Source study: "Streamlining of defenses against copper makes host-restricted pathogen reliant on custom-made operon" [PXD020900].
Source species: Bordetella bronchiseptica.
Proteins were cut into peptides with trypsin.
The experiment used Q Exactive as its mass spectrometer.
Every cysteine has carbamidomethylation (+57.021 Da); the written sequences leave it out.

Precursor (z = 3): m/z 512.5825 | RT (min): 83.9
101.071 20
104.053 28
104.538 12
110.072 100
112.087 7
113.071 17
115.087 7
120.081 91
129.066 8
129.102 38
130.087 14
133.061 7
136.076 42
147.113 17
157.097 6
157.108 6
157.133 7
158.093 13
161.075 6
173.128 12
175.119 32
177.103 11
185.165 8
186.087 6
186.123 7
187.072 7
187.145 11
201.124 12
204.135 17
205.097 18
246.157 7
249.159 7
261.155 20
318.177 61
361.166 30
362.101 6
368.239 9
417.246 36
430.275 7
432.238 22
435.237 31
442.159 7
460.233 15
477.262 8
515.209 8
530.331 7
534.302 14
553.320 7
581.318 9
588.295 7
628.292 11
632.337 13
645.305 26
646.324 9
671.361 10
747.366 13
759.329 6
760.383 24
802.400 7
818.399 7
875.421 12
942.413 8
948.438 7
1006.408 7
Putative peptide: RGM[+15.9949]VQGMDDIVGGGK (prob. 99%)
Modified residues: oxidation on M3; Explained intensity: 42%; Cleavages seen: 11 of 14; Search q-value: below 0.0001; Protein: Elongation factor G 1 (fusA1, Q7WRC7); Protein positions: 634-648; Protein's organism: Bordetella bronchiseptica; Precursor neutral mass: 1534.726 Da
Peaks accounted for:
imm Q	101.071
imm M	104.053
imm R-NH3	112.087
y1-H2O	129.102
y1-NH3	130.087
y1	147.113
y2-H2O	186.123
y2	204.135
y3	261.155
y4	318.177
b3	361.166
MDD internal	362.101
y5	417.246
a4	432.238
b4	460.233
y6	530.331
b6-CH4SO	581.318
b5	588.295
b6-NH3	628.292
b6	645.305
b7-NH3	759.329
y8	760.383
b9-CH4SO	942.413
y10	948.438
b9	1006.408